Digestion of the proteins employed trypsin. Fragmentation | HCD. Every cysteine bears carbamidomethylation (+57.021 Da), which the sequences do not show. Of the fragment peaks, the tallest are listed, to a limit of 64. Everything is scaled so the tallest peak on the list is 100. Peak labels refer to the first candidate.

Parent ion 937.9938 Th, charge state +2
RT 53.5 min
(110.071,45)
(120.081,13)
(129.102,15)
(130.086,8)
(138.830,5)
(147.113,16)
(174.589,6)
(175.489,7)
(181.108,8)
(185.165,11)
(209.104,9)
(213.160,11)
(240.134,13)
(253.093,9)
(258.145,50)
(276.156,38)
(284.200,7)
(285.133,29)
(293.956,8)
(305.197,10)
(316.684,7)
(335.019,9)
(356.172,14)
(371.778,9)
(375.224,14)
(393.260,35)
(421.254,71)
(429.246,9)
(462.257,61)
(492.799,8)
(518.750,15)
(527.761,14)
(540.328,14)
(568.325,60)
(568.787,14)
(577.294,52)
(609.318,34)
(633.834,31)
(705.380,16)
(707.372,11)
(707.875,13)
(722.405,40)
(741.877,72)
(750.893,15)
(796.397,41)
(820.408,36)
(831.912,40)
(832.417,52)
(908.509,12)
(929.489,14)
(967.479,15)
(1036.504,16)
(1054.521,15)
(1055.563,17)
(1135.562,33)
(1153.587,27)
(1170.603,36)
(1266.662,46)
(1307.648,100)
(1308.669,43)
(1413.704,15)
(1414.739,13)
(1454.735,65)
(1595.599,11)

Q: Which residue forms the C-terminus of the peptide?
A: It is lysine (K).

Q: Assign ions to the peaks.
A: immonium H = 110.071, immonium F = 120.081, y1-H2O = 129.102, y1-NH3 = 130.086, y1 = 147.113, AH-CO internal = 181.108, a2 = 185.165, AH internal = 209.104, b2 = 213.160, HD internal = 253.093, y2-H2O = 258.145, y2 = 276.156, b3 = 284.200, HF internal = 285.133, AHF internal = 356.172, y3 = 375.224, a4 = 393.260, b4 = 421.254, y4 = 462.257, b9-H2O++ = 518.750, b9++ = 527.761, a5 = 540.328, b5 = 568.325, b10++ = 577.294, y5 = 609.318, b11++ = 633.834, b6 = 705.380, b12++ = 707.372, b12++ isotope = 707.875, y6 = 722.405, b13-H2O++ = 741.877, b13++ = 750.893, y13++ = 796.397, b7 = 820.408, y14++ = 831.912, y14++ isotope = 832.417, y8 = 908.509, parent-NH3++ = 929.489, b8 = 967.479, b9-H2O = 1036.504, b9 = 1054.521, y9 = 1055.563, b10-H2O = 1135.562, b10 = 1153.587, y10 = 1170.603, b11 = 1266.662, y11 = 1307.648, y12 = 1454.735

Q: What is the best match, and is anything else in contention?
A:
#1 VIAHFHDFSVLFSVEK (0.99)

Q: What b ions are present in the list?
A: b2, b3, b4, b5, b6, b7, b8, b9, b10, b11, b12 and b13.

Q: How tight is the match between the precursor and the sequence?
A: Referenced to the computed m/z of 937.9936, the error is +0.2 ppm.

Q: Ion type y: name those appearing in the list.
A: y1, y2, y3, y4, y5, y6, y8, y9, y10, y11, y12, y13 and y14.